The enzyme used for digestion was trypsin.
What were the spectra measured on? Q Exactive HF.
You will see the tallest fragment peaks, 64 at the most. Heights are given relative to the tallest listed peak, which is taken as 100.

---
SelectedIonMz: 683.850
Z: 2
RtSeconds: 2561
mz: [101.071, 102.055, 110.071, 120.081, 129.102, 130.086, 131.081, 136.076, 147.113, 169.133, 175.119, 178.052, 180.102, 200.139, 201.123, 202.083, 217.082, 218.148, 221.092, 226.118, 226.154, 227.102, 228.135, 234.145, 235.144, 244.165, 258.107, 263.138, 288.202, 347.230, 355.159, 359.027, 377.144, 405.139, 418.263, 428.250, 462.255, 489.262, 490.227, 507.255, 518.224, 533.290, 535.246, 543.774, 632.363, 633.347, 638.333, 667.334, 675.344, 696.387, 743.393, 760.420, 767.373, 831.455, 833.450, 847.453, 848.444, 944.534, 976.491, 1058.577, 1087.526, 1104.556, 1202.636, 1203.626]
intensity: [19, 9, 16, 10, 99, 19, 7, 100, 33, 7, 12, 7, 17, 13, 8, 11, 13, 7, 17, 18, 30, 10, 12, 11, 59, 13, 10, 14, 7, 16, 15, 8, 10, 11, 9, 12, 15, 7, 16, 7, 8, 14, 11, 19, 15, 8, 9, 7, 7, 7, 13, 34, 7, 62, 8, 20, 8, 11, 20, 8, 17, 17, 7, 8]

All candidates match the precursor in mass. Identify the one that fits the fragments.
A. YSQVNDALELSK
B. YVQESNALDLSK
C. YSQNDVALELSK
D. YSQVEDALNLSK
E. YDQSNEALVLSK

Option B, YVQESNALDLSK.

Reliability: 0.90
Alternatives: YGSNLAQVDATVK picked at isotope +1 [0.05]
Peak labels, taking the likeliest candidate:
  101.071 Q immonium
  102.055 E immonium
  129.102 y1-H2O
  130.086 y1-NH3
  136.076 Y immonium
  147.113 y1
  234.145 y2
  235.144 a2
  263.138 b2
  347.230 y3
  462.255 y4
  543.774 y10-H2O²⁺
  743.393 y7-NH3
  760.420 y7
  847.453 y8
  976.491 y9
  1087.526 y10-NH3
  1104.556 y10
  1203.626 y11